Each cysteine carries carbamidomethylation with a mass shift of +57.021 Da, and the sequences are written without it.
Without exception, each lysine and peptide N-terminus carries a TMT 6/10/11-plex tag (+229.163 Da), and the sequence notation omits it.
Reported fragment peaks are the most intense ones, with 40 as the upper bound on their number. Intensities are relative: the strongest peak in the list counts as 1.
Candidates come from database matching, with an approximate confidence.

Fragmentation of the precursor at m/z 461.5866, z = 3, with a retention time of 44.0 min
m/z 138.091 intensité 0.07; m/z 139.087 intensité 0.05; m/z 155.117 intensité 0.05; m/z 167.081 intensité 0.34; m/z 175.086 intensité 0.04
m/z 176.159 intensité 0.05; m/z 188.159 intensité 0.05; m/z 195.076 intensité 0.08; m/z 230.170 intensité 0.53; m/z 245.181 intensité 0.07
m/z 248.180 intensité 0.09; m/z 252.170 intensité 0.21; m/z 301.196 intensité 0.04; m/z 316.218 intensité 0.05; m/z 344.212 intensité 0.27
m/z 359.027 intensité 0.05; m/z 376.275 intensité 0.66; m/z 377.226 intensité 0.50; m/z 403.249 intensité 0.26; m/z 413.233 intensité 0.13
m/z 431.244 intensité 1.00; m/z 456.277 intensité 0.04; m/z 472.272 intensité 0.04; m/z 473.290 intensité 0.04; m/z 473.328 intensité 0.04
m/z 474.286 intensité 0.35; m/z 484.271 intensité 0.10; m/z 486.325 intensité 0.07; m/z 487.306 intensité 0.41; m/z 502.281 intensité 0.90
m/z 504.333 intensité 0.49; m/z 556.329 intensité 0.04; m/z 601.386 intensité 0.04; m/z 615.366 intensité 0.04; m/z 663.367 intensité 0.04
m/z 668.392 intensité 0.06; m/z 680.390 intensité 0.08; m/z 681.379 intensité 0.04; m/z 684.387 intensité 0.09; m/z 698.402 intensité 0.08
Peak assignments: whole tag at 230.170; y3(2+) at 301.196; a1 at 316.218; b1 at 344.212; y1 at 376.275; a2 at 403.249; b2-18 at 413.233; b2 at 431.244; a3 at 474.286; b3-18 at 484.271; y2-18 at 486.325; y2-17 at 487.306; b3 at 502.281; y2 at 504.333; y3 at 601.386; b4 at 615.366; b5-98 at 684.387
Likeliest peptide: NSAIS[Phospho]PQK
Confidence in the match: near certain
Modified residues: phosphorylation on S5; Cleavages seen: 7 of 7; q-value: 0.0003; Protein match: Zinc finger protein 644 (ZNF644, Q9H582); Position in protein: 1185-1192; Protein's organism: Homo sapiens; Precursor neutral mass: 1381.738 Da; Residues the ladder does not order: none

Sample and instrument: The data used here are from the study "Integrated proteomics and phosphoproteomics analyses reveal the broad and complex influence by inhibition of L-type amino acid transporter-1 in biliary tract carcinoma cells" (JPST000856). Sample organism: Homo sapiens. Sample details: strain: KKU-100; material: biliary tract cancer cells; extract: IMAC phosphopeptide enrichment. Proteins were cut into peptides with trypsin. The instrument used was Q Exactive.